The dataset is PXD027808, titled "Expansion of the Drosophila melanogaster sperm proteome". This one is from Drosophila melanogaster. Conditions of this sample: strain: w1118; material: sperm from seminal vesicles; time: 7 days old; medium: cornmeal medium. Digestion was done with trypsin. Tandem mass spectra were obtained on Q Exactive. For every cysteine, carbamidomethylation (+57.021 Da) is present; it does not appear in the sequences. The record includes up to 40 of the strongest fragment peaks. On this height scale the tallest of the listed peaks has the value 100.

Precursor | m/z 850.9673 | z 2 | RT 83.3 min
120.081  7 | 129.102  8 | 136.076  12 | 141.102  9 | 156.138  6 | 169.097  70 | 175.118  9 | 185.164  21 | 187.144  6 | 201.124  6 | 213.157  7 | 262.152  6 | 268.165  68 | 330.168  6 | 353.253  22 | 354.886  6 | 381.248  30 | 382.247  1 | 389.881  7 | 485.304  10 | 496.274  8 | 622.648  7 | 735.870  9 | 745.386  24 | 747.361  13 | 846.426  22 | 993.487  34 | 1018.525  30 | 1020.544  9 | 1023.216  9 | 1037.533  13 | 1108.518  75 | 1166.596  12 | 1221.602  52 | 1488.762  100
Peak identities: 120.081 = Imm-F, 141.102 = int PA-CO, 169.097 = int PA, 175.118 = y(1), 185.164 = a(2), 213.157 = b(2), 268.165 = int VPA, 353.253 = a(4), 381.248 = b(4), 496.274 = int PAVLN[+0.9840], 735.870 = y(14)-H2O^2, 747.361 = y(7), 846.426 = y(8), 993.487 = y(9), 1108.518 = y(10), 1221.602 = y(11), 1488.762 = y(14)
Shortlist:
* LVPAVLN[+0.9840]FVSGELGER | secure
Elemental formula: C77H125N19O24
Calculated mass: 1699.9145 Da
Mass error: +3.3 ppm
Explained intensity: 75%
Backbone bonds with an ion: 8 of 15
Protein: Dynein axonemal heavy chain 7 (Dhc36C, A0A6H2EJG3)
Protein positions: 3380-3395
Precursor neutral mass: 1699.920 Da
Order taken from the database: L1-V2, P3-A4, S10-E15